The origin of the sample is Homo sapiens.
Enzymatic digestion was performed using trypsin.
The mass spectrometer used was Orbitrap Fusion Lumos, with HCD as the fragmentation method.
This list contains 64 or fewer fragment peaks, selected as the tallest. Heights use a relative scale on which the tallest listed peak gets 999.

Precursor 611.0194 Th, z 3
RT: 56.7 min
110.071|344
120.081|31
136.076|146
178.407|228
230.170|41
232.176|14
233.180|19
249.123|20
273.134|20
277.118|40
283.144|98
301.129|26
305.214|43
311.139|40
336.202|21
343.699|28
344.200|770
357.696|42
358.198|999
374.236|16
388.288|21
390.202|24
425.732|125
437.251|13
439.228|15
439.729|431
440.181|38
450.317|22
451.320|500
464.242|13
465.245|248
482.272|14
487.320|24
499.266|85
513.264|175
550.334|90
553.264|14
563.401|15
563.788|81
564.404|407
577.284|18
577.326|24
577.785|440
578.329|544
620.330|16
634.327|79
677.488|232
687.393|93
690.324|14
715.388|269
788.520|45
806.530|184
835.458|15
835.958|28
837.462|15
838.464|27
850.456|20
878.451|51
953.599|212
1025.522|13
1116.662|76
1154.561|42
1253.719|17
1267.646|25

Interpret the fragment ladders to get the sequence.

A neutral mass of 1830.036 Da follows from the precursor at m/z 611.0194 with charge 3+.

y series (read from the C-terminus; start 19.018, water plus a proton):
y1 451.320: +432.302 = K(+304.21)
y2 564.404: +113.084 = L/I
y3 677.488: +113.084 = L/I
y4 806.530: +129.042 = E
y5 953.599: +147.069 = F
y6 1116.662: +163.063 = Y
y7 1253.719: +137.057 = H
MH+ - last y ion: 577.32 = a gap consistent with C(+57.02) + L/I, or S + W, after taking off the terminal +304.21

b series, read from the N-terminus, starting from a proton (1.007):
b1 465.245: +464.238 = C(+57.02) with the terminal +304.21
b2 578.329: +113.084 = L/I
b3 715.388: +137.059 = H
b4 878.451: +163.063 = Y
b5 1025.522: +147.071 = F
b6 1154.561: +129.039 = E
b7 1267.646: +113.085 = L/I
What remains between the final b ion and the whole peptide (MH+, less water)? 545.39 = a gap consistent with K(+304.21) + L/I

Spectrum assigned to (+304.21)-C(+57.02)LHYFELLK(+304.21) (calc. 1830.036 Da). These steps cannot tell L from I.

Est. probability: 99%
Fragment matches: imm. H (110.071), imm. F (120.081), imm. Y (136.076), internal-FE-CO (249.123), internal-HY-CO (273.134), internal-FE (277.118), internal-YF-CO (283.144), internal-HY (301.129), tag ion (305.214), internal-YF (311.139), b3++ (358.198), internal-FEL (390.202), a1 (437.251), b4++ (439.729), internal-YFE (440.181), y1 (451.320), b1 (465.245), b5++ (513.264), a2 (550.334), internal-YFEL (553.264), y2 (564.404), b6++ (577.785), b2 (578.329), b7++ (634.327), y3 (677.488), a3 (687.393), b3 (715.388), y4-H2O (788.520), y4 (806.530), a4 (850.456), b4 (878.451), y5 (953.599), b5 (1025.522), y6 (1116.662), b6 (1154.561), y7 (1253.719), b7 (1267.646)